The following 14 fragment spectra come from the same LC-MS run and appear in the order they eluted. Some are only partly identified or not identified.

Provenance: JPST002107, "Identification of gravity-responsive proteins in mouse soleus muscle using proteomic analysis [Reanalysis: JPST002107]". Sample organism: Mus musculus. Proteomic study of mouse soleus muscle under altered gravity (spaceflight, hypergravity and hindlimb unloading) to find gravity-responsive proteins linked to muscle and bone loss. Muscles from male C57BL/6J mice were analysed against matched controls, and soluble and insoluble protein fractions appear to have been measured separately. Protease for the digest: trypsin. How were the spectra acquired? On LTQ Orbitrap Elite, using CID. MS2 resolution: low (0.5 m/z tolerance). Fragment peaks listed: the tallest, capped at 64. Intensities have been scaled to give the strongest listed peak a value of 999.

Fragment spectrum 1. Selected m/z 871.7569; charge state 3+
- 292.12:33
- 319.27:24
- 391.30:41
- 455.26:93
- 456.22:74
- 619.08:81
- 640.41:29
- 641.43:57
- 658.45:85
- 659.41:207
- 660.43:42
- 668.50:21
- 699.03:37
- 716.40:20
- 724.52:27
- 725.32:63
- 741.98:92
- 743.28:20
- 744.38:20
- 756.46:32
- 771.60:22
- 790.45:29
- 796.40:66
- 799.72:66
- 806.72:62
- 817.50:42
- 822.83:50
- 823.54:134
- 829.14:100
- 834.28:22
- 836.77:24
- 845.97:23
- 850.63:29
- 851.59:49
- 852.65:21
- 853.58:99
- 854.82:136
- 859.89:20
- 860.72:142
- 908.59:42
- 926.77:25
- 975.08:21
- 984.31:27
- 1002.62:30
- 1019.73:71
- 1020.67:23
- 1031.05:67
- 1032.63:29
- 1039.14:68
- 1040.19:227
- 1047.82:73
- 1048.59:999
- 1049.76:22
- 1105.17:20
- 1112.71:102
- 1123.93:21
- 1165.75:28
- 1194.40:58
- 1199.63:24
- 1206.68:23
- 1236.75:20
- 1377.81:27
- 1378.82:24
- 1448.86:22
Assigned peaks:
m/z 823.54: b20+++
m/z 853.58: b14++
m/z 741.98: y18+++
m/z 619.08: y10++
m/z 908.59: y7
m/z 391.30: b3
m/z 1002.62: b8
m/z 1165.75: b9
m/z 1377.81: b11
m/z 1378.82: b11 13C
m/z 1448.86: y12
m/z 1236.75: y10
Sequence: LNYKPQEEYPDLSKHNNH(cam)MAK
Confidence: 0.15
Could also be: LNYKPQEEYPDLSKHNNHM(cam)AK (0.10); LNYKPQEEYPDLSK(cam)HNNHMAK (0.05)
Localization is not certain.

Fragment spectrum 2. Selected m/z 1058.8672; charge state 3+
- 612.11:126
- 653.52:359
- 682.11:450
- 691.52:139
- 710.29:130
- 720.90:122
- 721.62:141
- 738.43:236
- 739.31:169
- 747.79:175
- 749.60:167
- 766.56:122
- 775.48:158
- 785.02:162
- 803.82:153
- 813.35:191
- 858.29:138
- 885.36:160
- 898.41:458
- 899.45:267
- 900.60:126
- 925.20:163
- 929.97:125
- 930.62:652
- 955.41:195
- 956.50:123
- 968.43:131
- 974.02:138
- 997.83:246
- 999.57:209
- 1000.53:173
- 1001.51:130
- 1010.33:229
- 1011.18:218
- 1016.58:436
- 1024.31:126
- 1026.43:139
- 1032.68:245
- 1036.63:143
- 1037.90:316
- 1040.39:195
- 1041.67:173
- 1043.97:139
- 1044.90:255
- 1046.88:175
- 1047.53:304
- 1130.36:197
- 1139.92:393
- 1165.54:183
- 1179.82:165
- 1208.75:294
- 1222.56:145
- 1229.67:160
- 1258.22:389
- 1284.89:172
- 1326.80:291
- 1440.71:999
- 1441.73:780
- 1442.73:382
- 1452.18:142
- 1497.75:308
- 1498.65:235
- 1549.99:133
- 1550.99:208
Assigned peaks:
m/z 1440.71: y13
m/z 1441.73: y13 13C
m/z 930.62: y24+++
m/z 898.41: y8
m/z 899.45: y8 13C
m/z 997.83: y26+++
m/z 999.57: y9
m/z 1041.67: y19++
m/z 1284.89: b23++
m/z 1179.82: y21++
m/z 785.02: y14++
m/z 1229.67: y11
m/z 803.82: b14++
m/z 1222.56: b10
m/z 1452.18: y25++
m/z 612.11: b10++
m/z 720.90: y13++
Sequence: ALSDH(cam)HVYLEGTLLKPNMVTPGHAC(cam)TQK
Confidence: 0.10
Could also be: ALSDHH(cam)VYLEGTLLKPNMVTPGHAC(cam)TQK (0.10); ALSDHHVYLEGTLLK(cam)PNMVTPGHAC(cam)TQK (0.10)
Localization is not certain.

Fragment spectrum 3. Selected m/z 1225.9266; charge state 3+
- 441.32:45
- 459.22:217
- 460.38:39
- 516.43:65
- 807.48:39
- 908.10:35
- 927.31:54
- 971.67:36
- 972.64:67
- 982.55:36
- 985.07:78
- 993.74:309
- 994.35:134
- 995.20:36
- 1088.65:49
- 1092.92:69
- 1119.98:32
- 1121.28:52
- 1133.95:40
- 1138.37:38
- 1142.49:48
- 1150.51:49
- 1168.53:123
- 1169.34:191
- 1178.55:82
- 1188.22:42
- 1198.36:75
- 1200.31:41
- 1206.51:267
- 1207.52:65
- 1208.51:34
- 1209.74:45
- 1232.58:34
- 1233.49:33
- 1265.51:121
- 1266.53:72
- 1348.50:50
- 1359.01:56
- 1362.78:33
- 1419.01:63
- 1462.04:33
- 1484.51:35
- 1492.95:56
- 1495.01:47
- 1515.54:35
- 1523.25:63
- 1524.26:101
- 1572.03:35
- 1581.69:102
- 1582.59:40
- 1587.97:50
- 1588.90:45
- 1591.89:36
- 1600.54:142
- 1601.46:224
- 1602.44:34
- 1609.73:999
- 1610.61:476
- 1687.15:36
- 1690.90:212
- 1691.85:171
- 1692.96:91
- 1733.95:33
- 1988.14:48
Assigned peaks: -
Sequence: no confident match

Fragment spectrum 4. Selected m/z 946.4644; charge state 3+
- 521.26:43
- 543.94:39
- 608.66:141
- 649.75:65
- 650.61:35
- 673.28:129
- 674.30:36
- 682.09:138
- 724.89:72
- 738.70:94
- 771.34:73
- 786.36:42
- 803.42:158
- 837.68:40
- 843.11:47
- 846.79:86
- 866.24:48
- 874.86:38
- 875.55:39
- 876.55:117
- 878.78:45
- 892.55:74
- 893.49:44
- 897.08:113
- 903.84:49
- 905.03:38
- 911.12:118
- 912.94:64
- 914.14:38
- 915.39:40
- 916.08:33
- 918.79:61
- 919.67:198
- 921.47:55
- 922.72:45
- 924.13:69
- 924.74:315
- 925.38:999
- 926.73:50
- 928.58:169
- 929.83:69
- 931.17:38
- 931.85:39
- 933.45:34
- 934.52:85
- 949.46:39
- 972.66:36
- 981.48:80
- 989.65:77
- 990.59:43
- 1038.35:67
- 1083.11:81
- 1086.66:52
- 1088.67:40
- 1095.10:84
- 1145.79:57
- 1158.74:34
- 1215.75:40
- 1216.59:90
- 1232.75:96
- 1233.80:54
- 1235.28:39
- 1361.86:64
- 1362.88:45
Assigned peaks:
m/z 924.74: b16++
m/z 608.66: b10++ or y12-NH3++
m/z 673.28: b6
m/z 876.55: y8
m/z 1232.75: y12
m/z 846.79: b14++
m/z 989.65: y9
m/z 1361.86: y13
m/z 1145.79: y11
m/z 1233.80: y12 13C
m/z 1086.66: b9
m/z 1362.88: y13 13C
m/z 990.59: y9 13C
m/z 521.26: y5
m/z 786.36: b7
m/z 1088.67: y10
m/z 949.46: b8
m/z 674.30: b6 13C
m/z 1158.74: b20++
Sequence: TREGNDLYHEM(ox)IESGVINLKDATSK picked at isotope +1
Confidence: 0.15
Could also be: TREGN(deam)DLYHEM(ox)IESGVINLKDATSK (0.10)

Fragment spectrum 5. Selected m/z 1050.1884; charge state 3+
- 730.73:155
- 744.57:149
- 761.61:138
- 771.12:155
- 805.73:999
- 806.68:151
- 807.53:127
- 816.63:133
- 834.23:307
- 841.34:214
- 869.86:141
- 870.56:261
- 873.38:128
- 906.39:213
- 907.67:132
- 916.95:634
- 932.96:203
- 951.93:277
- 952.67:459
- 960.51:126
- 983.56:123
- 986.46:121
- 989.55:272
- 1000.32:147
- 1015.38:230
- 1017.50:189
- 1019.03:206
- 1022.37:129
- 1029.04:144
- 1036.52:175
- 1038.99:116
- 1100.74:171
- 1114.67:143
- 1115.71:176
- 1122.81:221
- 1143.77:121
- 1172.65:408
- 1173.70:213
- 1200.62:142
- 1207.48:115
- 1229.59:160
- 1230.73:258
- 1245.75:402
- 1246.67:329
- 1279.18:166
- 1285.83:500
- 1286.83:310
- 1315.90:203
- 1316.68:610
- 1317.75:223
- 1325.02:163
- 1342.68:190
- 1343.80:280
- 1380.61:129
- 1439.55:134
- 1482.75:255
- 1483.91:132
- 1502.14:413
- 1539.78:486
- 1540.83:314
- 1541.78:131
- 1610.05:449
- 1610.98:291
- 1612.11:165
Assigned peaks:
m/z 805.73: y14++
m/z 1285.83: y11
m/z 1539.78: b15
m/z 1610.05: y14
m/z 1502.14: b28++
m/z 1172.65: y10
m/z 1540.83: b15 13C
m/z 1286.83: y11 13C
m/z 1610.98: y14 13C
m/z 841.34: y15++
m/z 906.39: b8
m/z 1173.70: y10 13C
m/z 1036.52: y19++
m/z 1279.18: y24++
m/z 761.61: b15-H2O++
m/z 1207.48: b11
Sequence: (cam)-YGKDATNVGDEGGFAPNILENNEALELLK
Confidence: 0.25
Could also be: YGK(cam)DATNVGDEGGFAPNILENNEALELLK (0.05)
Localization is not certain.

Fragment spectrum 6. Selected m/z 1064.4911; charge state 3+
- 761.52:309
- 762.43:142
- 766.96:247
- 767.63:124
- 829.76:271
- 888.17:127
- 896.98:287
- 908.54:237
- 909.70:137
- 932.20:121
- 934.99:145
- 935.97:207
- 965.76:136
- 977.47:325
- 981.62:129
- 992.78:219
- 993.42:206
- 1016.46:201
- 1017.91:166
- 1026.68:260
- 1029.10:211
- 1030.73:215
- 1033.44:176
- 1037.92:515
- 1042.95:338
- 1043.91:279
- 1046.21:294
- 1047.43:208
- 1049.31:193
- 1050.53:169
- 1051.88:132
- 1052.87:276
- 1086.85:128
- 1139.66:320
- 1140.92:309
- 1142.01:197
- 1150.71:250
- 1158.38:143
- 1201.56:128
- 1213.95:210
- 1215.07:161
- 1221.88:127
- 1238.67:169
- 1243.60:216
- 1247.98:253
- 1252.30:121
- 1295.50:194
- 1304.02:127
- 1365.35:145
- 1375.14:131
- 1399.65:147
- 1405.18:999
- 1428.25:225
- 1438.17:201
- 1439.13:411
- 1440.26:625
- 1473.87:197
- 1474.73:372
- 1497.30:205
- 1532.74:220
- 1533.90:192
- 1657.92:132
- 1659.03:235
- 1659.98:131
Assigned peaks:
m/z 1405.18: y24++
m/z 1439.13: b25++
m/z 1474.73: b26++
m/z 977.47: b17++
m/z 1139.66: y10
m/z 761.52: y7
m/z 908.54: y8
m/z 1659.03: y14
m/z 1497.30: y26++
m/z 1238.67: y11
m/z 762.43: y7 13C
m/z 909.70: y8 13C
m/z 1659.98: y14 13C
m/z 767.63: b14++
Sequence: TPLAGQ(deam)QFTSRDDDPYC(cam)VAC(cam)FGELFAPK
Confidence: 0.40
Could also be: TPLAGQQ(deam)FTSRDDDPYC(cam)VAC(cam)FGELFAPK (0.35); TPLAGQQFTSRDDDPYC(cam)VAC(cam)FGELFAPK picked at isotope +1 (0.20)

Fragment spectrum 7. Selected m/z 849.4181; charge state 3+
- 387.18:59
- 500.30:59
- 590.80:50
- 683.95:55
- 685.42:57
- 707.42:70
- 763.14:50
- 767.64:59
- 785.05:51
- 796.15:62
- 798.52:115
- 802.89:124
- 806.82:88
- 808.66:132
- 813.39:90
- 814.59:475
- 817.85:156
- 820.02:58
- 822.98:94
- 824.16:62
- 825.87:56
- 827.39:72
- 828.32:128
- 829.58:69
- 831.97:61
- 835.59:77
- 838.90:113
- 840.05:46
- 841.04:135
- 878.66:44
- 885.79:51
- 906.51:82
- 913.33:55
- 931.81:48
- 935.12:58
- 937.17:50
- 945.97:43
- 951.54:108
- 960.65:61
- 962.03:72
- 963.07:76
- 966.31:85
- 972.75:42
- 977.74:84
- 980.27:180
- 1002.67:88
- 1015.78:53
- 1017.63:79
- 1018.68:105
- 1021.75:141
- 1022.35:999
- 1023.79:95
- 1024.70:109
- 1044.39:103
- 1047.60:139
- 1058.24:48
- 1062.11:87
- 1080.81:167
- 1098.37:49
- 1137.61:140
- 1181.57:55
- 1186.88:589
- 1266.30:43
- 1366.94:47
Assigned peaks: -
Sequence: no confident match

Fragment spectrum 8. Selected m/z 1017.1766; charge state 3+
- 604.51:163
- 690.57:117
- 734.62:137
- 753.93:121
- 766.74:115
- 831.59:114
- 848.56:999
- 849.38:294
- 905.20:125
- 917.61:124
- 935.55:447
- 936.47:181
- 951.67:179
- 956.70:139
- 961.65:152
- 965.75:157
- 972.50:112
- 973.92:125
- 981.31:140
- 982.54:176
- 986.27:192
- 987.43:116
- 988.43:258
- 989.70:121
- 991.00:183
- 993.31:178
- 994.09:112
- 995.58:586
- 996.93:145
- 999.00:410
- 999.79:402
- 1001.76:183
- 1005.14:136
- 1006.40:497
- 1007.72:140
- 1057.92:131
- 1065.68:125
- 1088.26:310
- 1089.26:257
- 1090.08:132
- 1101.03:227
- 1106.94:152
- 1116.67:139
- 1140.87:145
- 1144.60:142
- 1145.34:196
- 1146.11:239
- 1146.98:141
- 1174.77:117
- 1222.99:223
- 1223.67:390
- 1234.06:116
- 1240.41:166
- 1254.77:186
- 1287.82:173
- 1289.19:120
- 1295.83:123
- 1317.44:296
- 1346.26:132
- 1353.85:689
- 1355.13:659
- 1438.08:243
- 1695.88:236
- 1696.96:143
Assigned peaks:
m/z 848.56: y7 or y15++
m/z 1353.85: b12
m/z 1006.40: y9
m/z 935.55: y8
m/z 1438.08: b26++
m/z 1695.88: y15
m/z 936.47: y8 13C
m/z 1240.41: y22++
m/z 604.51: y5
m/z 965.75: b17++
m/z 961.65: y17++
m/z 1696.96: y15 13C
m/z 956.70: b17-H2O++
m/z 734.62: y13++
m/z 1057.92: b19++
m/z 905.20: y16++
Sequence: VLELDNVKSEIIPMFSNLASDEQDSVR picked at isotope +1
Confidence: 0.35
Could also be: VLELDNVKSEIIPMFSN(deam)LASDEQDSVR (0.35); VLELDN(deam)VKSEIIPMFSNLASDEQDSVR (0.10)

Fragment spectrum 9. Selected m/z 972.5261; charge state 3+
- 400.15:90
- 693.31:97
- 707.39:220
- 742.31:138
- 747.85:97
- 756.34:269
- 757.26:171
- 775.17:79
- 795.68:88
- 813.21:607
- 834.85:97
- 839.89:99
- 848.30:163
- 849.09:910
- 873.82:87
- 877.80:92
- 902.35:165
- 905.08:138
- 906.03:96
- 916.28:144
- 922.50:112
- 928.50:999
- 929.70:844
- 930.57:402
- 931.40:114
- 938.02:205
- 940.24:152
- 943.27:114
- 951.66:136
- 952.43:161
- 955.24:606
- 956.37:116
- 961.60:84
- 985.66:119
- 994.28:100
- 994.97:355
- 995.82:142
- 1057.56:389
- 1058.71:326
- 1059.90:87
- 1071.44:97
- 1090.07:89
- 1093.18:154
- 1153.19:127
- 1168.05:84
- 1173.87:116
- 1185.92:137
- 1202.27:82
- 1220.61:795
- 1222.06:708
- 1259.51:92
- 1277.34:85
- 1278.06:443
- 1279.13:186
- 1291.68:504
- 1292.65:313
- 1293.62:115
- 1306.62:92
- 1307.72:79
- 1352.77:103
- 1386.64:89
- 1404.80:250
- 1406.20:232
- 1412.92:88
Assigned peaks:
m/z 928.50: y9
m/z 1220.61: y11
m/z 813.21: b14++
m/z 1291.68: y12
m/z 1278.06: b22++
m/z 1057.56: y10
m/z 994.97: b17++
m/z 1058.71: y10 13C
m/z 1292.65: y12 13C
m/z 756.34: b13++
m/z 1404.80: y13
m/z 938.02: y17++
m/z 905.08: b24+++
m/z 1185.92: b20++
m/z 985.66: b17-H2O++
m/z 1259.51: y22++
m/z 1202.27: y21++
Sequence: VIADNVKDWSK(cam)VVLAYEPVWAIGTGK
Confidence: 0.25
Could also be: VIADNVK(cam)DWSKVVLAYEPVWAIGTGK (0.05)
Localization is not certain.

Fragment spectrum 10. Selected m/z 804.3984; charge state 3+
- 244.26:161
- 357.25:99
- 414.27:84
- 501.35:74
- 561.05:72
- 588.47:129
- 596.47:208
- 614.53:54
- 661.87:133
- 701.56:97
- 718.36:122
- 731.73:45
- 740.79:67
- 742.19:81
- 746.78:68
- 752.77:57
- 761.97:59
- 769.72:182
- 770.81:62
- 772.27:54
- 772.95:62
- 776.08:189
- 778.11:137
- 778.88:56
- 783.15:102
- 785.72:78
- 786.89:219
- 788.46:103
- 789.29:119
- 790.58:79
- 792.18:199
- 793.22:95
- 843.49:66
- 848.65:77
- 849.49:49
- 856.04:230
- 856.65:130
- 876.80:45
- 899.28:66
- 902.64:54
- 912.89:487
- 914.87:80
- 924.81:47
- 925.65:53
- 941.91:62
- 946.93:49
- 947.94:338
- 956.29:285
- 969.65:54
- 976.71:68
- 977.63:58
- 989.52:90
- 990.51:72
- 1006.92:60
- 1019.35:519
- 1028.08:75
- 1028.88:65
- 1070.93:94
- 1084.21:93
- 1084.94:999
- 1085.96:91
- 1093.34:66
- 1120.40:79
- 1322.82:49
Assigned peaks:
m/z 1084.94: b20++
m/z 1019.35: y19++
m/z 912.89: b16++
m/z 956.29: b17++
m/z 856.04: b15++
m/z 596.47: b11++
m/z 776.08: y14++
m/z 244.26: y2
m/z 661.87: b12++
m/z 588.47: y6
m/z 718.36: b13++
m/z 357.25: y3
m/z 701.56: y7
m/z 989.52: b9
m/z 414.27: y4
m/z 1120.40: b10
m/z 790.58: b7
m/z 848.65: y8
m/z 1028.08: b19++
m/z 501.35: y5
m/z 976.71: y9
m/z 843.49: b8-H2O
m/z 1322.82: b12
m/z 849.49: y8 13C
Sequence: (cam)-VAM(ox)QDATAQMAMLQFISSGLPK
Confidence: 0.35
Could also be: VAM(ox)QD(cam)ATAQMAMLQFISSGLPK (0.15)
Localization is not certain.

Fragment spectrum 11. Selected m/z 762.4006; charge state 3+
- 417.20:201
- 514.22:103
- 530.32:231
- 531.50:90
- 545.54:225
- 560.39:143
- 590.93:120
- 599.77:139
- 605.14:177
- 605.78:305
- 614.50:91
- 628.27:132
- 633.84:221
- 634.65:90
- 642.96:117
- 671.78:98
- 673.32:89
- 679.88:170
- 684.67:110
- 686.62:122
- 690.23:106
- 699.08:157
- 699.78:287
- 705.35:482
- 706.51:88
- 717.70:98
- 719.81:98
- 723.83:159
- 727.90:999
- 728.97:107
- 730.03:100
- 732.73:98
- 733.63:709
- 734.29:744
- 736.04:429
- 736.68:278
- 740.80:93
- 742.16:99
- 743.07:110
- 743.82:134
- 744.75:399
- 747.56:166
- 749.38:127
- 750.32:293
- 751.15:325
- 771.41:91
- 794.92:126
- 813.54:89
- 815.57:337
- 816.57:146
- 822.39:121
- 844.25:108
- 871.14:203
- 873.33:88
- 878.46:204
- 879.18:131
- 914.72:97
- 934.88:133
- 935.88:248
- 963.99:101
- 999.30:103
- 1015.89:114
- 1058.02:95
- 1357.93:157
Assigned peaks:
m/z 736.04: b14++
m/z 815.57: y7
m/z 605.78: b12-H2O++
m/z 530.32: y4
m/z 545.54: b6
m/z 878.46: b17++
m/z 871.14: y15++
m/z 417.20: y3
m/z 1357.93: b13
m/z 816.57: y7 13C
m/z 822.39: y14++ or b16++
m/z 999.30: b19++
m/z 531.50: y4 13C
Sequence: VGIGAFPTEQIN(deam)EIGDLLQNR
Confidence: 0.45
Could also be: VGIGAFPTEQ(deam)INEIGDLLQNR (0.20)
Localization is not certain.

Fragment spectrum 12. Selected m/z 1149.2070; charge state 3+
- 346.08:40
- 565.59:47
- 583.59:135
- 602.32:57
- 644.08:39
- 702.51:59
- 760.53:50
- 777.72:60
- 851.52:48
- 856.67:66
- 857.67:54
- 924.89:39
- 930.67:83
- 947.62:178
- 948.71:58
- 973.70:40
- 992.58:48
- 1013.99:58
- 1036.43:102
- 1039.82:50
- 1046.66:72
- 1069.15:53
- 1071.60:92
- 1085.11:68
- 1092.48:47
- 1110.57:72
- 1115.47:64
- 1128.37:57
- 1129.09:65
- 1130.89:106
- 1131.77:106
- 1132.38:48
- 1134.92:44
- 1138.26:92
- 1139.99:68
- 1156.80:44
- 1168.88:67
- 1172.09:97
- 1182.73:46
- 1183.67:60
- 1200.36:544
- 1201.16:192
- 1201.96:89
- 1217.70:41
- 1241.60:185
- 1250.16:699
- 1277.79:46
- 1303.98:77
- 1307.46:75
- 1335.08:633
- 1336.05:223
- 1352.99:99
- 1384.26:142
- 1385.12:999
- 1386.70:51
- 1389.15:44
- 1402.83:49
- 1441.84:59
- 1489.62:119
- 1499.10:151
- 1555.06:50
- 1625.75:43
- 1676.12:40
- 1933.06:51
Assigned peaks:
m/z 1385.12: y26++
m/z 1250.16: y23++
m/z 1335.08: y25++
m/z 1200.36: y22++
m/z 947.62: b9
m/z 583.59: y5
m/z 1489.62: y28-H2O++
m/z 1172.09: y21++
m/z 930.67: b9-NH3
m/z 1303.98: b13
m/z 1046.66: b10
m/z 856.67: y8
m/z 1115.47: b21++
m/z 777.72: b7
m/z 948.71: b9 13C
m/z 1555.06: y29++
m/z 760.53: b7-NH3
m/z 1217.70: y11
Sequence: SSYLNIVGLVGSIDN(deam)DFC(cam)GTDM(ox)TIGTDSALHR
Confidence: 0.55
Could also be: SSYLNIVGLVGSIDNDFC(cam)GTDM(ox)TIGTDSALHR picked at isotope +1 (0.10)
A deamidated peptide is hard to tell from a heavier isotope of the unmodified one.

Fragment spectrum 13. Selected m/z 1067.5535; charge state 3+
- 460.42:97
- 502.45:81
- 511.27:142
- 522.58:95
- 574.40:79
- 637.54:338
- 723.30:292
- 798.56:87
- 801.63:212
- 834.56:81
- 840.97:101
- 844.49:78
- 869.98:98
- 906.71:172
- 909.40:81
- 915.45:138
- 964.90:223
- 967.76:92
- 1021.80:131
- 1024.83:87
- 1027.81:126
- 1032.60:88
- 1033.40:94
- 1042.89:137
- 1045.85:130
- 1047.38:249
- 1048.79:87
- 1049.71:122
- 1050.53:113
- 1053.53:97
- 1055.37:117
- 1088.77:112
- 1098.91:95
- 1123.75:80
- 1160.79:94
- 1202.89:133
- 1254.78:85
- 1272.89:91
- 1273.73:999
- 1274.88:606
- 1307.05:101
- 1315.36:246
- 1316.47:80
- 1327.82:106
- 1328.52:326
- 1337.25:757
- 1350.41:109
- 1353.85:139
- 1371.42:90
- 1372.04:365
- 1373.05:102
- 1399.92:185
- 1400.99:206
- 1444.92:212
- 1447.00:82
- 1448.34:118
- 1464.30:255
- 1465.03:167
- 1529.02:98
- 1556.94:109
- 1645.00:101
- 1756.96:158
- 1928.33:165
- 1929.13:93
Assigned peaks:
m/z 1273.73: y11
m/z 1274.88: y11 13C
m/z 637.54: y11++
m/z 723.30: y12++ or b7-H2O
m/z 964.90: b19++
m/z 801.63: y7
m/z 1444.92: y12
m/z 1400.99: y26++
m/z 906.71: y17-H2O++
m/z 1756.96: b18
m/z 1353.85: b13-H2O
m/z 915.45: y17++
m/z 1021.80: y19++
m/z 1556.94: b16
m/z 1327.82: y25-H2O++
m/z 1645.00: y14
m/z 460.42: y4
m/z 1272.89: b12
m/z 1371.42: b26++
m/z 1024.83: y29+++
m/z 1254.78: b12-H2O
m/z 1123.75: y21++
Sequence: ELASQPDVDGFLVGGASLK(carb)PEFVDIINAKQ
Confidence: 0.40

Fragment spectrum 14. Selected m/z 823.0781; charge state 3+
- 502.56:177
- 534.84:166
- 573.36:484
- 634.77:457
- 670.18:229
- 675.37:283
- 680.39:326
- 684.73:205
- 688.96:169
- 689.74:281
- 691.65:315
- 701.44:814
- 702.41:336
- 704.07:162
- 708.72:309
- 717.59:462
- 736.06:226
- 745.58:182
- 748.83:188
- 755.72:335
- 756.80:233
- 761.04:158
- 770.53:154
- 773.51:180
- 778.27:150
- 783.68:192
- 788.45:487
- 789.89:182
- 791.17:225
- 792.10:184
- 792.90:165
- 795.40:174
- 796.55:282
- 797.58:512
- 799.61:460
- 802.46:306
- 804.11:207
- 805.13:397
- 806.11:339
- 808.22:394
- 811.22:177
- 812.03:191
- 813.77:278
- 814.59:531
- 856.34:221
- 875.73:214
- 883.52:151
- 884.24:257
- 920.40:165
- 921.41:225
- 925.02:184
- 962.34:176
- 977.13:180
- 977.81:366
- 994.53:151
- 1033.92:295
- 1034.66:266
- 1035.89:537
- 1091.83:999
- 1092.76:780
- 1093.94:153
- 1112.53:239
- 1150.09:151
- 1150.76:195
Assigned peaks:
m/z 1091.83: y10
m/z 701.44: y6
m/z 1092.76: y10 13C
m/z 1035.89: y18++
m/z 814.59: y7
m/z 573.36: y5
m/z 717.59: b13++
m/z 799.61: y21+++
m/z 977.81: y8
m/z 702.41: y6 13C
m/z 796.55: y7-H2O
m/z 1034.66: y9
m/z 884.24: b16++
m/z 773.51: b7
m/z 502.56: y4
m/z 962.34: y17++
m/z 688.96: b12++
m/z 883.52: b8-H2O
m/z 1150.09: y20++
Sequence: APNDFN(deam)LKDFNVGGYIQAVLDR
Confidence: 0.60
Could also be: APNDFNLKDFN(deam)VGGYIQAVLDR (0.20); APN(deam)DFNLKDFNVGGYIQAVLDR (0.15)
Localization is not certain.